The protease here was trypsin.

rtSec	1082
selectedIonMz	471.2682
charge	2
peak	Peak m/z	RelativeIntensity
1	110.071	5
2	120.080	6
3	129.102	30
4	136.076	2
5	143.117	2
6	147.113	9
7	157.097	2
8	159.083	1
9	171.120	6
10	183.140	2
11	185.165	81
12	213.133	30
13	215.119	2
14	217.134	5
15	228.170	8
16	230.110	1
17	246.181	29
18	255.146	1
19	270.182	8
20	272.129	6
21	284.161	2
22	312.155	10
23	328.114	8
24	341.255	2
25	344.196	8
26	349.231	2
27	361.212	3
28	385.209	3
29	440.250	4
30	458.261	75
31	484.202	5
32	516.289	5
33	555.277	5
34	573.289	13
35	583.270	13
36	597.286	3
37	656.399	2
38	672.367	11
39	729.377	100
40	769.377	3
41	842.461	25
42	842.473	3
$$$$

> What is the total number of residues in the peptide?
Residues: 9.

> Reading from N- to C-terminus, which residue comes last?
Lysine (K)

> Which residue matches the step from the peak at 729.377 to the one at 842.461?
The interval measures 113.084 and matches leucine or isoleucine (L/I), residue mass 113.084.

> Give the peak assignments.
y1-18 at 129.102; y1 at 147.113; int GV at 157.097; a2 at 185.165; y2-18 at 228.170; y2 at 246.181; b3 at 270.182; int VDP at 312.155; int DPD at 328.114; y3 at 361.212; int LGVD at 385.209; y4-18 at 440.250; y4 at 458.261; y5-18 at 555.277; y5 at 573.289; y7 at 729.377; y8 at 842.461

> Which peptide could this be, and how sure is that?
- VLGVDPDVK - 99%

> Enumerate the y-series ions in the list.
y1, y2, y3, y4, y5, y7 and y8.